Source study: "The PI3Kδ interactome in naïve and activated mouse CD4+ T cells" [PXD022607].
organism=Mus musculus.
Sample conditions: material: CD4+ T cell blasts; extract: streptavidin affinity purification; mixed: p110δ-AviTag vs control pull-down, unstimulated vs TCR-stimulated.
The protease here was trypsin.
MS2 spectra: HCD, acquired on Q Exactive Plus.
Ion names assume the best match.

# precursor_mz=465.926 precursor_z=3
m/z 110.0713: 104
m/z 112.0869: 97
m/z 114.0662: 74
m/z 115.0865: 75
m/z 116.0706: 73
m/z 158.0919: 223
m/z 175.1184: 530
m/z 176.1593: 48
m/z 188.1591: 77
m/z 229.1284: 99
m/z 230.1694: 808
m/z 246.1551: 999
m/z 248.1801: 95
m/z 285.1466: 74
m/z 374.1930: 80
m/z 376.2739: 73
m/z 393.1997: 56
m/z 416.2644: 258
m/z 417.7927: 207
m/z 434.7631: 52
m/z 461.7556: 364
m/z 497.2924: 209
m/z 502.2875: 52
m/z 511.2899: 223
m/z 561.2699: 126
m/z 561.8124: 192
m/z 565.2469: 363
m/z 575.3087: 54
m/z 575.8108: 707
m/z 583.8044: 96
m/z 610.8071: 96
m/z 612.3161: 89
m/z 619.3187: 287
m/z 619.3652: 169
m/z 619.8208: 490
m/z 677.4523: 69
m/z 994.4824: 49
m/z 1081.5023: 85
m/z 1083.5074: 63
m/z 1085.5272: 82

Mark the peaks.
112.0869 = imm(R-NH3); 158.0919 = y1-NH3; 175.1184 = y1; 229.1284 = y2-NH3; 230.1694 = intact tag; 246.1551 = y2; 393.1997 = b1; 416.2644 = y5++; 461.7556 = b4++; 502.2875 = y7++; 511.2899 = b5++; 565.2469 = b3; 575.8108 = b6++

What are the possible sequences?
(+229.16)-M(+31.99)GDK(+229.16)VEAR
Estimated probability: 0.90

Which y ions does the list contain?
y1, y2, y5 and y7.

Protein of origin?
Pyruvate carboxylase, mitochondrial (Pc, Q05920), residues 149 to 156; number of other genes with the same peptide: 1.

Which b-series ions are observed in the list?
b1, b3, b4, b5 and b6.